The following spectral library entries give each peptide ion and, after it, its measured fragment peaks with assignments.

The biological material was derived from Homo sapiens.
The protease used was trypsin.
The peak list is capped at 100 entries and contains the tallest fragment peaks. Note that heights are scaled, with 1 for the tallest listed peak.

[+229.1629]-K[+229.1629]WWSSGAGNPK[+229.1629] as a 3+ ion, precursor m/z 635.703
110.07 (0.061)
176.16 (0.087)
183.18 (0.049)
187.95 (0.054)
191.11 (0.051)
198.80 (0.050)
226.11 (0.055)
230.17 (1.000) = whole tag
247.20 (0.087)
315.20 (0.091)
376.28 (0.103) = y1
430.30 (0.056)
432.31 (0.063)
473.33 (0.969) = y2
559.43 (0.069) = a1
587.43 (0.072) = b1
595.84 (0.065) = b6^2
644.39 (0.095) = y4
715.44 (0.069) = y5
771.44 (0.059)
773.51 (0.089) = b2
859.48 (0.196) = y7
946.52 (0.228) = y8
962.21 (0.069)
1035.53 (0.061)
1112.59 (0.100)
1318.69 (0.095) = y10
1432.78 (0.107) = b9
Probability: 0.99

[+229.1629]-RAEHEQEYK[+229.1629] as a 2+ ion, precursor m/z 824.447
153.12 (0.094)
159.13 (0.112)
173.15 (0.100)
226.38 (0.090)
230.17 (1.000) = whole tag
344.25 (0.191)
376.28 (0.405) = y1
386.27 (0.195) = b1
498.71 (0.105)
539.34 (0.417) = y2
586.35 (0.202) = b3
668.38 (0.112) = y3
760.51 (0.456)
761.44 (0.110)
796.44 (0.139) = y4
815.93 (0.486) = precursor-17^2
846.61 (0.131)
852.46 (0.153) = b5
925.49 (0.126) = y5
980.51 (0.199) = b6
1109.55 (0.114) = b7
1262.61 (0.163) = y8
1290.62 (0.186)
1473.72 (0.147)
1488.93 (0.116)
1489.78 (0.410)
1490.76 (0.690)
1491.78 (0.178)
1492.76 (0.519)
Probability: 0.99